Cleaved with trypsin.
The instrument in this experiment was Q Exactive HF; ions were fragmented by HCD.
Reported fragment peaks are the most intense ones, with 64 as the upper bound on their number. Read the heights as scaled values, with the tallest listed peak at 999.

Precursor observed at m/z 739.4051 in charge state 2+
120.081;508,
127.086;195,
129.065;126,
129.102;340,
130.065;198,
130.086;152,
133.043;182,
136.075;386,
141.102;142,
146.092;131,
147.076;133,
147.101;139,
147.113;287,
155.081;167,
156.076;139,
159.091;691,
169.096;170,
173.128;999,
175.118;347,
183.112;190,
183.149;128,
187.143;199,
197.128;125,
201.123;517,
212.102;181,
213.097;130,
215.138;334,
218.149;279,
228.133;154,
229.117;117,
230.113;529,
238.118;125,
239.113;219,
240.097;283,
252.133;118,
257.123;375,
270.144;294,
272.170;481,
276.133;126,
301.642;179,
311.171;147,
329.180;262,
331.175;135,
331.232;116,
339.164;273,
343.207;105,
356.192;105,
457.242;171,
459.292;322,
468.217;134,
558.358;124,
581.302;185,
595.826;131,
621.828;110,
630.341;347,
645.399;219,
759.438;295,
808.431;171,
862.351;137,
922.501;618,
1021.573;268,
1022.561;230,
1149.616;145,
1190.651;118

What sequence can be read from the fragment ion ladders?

Neutral precursor mass: 1476.796 Da, from m/z 739.4051 at charge 2+.

Stepping through the y ions from the C-terminus, beginning from water plus a proton (19.018):
y1 147.113: +128.095 = K
y2 218.149: +71.036 = A
y3 331.232: +113.083 = L/I
y 459.292: +128.060 = perhaps Q, or A + G (order unknown)
y 558.358: +99.066 = V
y 645.399: +87.041 = S
y 759.438: +114.039 = N
y 922.501: +163.063 = Y
y 1021.573: +99.072 = V
y 1149.616: +128.043 = Q
Subtract the last y ion from the whole peptide (MH+): 328.19 = a stretch that the mass alone does not identify

The b series is read from the N-terminus and starts from a proton (1.007):
b2 201.123: +200.116 = perhaps L/I + S, or T + V (order unknown)
b3 329.180: +128.057 = Q
b4 457.242: +128.062 = Q

Together the steps give [gap 200.116]QQVYNSV[gap 128.060]LAK, with each open stretch written as its mass. Any L could be I.

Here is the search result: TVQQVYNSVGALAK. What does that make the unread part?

TV weighs 200.116, for the gap of 200.116.
GA weighs 128.059, for the gap of 128.060.
Total: 1476.794 Da calculated, 1476.796 Da from the precursor.

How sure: 99%
Explained peaks:
* 129.10 = y1-H2O
* 130.09 = y1-NH3
* 136.08 = Y immonium
* 147.11 = y1
* 173.13 = a2
* 183.11 = b2-H2O
* 201.12 = b2
* 218.15 = y2
* 228.13 = internal VGA
* 311.17 = b3-H2O
* 329.18 = b3
* 331.23 = y3
* 356.19 = internal VQQ
* 457.24 = b4
* 459.29 = y5
* 558.36 = y6
* 630.34 = y12-H2O(2+)
* 645.40 = y7
* 759.44 = y8
* 922.50 = y9
* 1021.57 = y10
* 1149.62 = y11